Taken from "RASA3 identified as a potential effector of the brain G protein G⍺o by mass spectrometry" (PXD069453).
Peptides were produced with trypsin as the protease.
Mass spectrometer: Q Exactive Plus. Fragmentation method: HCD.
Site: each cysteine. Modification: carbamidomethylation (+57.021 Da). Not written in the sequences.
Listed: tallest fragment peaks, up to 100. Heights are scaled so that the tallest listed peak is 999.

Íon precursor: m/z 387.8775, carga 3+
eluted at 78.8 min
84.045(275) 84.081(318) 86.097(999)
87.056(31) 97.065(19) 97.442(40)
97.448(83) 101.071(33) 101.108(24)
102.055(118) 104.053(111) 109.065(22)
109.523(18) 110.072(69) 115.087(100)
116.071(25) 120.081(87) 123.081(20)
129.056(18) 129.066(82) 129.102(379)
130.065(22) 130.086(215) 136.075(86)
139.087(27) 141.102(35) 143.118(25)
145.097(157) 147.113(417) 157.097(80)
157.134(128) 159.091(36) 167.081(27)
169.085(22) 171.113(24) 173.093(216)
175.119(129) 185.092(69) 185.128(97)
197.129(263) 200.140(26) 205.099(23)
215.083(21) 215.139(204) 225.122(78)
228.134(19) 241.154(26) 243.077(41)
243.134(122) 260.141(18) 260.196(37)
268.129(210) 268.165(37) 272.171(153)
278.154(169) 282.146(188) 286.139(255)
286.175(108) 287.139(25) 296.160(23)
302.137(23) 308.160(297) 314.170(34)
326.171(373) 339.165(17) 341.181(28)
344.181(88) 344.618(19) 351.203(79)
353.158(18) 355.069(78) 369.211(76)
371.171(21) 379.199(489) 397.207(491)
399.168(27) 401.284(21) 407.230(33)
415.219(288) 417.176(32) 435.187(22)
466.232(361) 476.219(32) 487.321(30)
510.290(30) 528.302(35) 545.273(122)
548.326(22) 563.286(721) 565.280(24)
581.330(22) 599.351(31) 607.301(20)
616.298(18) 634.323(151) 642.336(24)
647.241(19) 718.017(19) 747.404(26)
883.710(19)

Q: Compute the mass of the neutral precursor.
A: 1160.611 Da. Working: subtract the proton mass 1.00728 from the m/z, then multiply by 3.

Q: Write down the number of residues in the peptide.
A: Number of residues: 11.

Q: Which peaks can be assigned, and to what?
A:
84.045,E-H2O immonium
84.081,K-NH3 immonium
86.097,L/I immonium
101.108,K immonium
102.055,a1
104.053,M immonium
129.102,y1-H2O
130.086,y1-NH3
145.097,int TA-CO
147.113,y1
157.097,int PS-CO
157.134,int AL-CO
167.081,int PS-H2O
173.093,int TA
185.092,int PS
185.128,int AL
215.139,a2
225.122,b2-H2O
243.134,b2
260.141,y2-H2O
268.129,int PST-H2O
268.165,int ITA-H2O
278.154,y2
282.146,y5²⁺
286.139,int PST
286.175,int ITA
326.171,b3-H2O
344.181,b3
369.211,int LAPS
379.199,y3
397.207,b4-H2O
415.219,b4
466.232,y4
510.290,b5-H2O
528.302,b5
545.273,y5-H2O
563.286,y5
581.330,b6-H2O
634.323,y6
747.404,y7

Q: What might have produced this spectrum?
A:
  EITALAPSTMK (confidence 0.99)

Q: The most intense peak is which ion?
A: The ion at m/z 86.097 is L/I immonium, corresponding to the immonium ion of leucine or isoleucine.

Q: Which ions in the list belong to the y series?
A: y1, y2, y3, y4, y5, y6 and y7.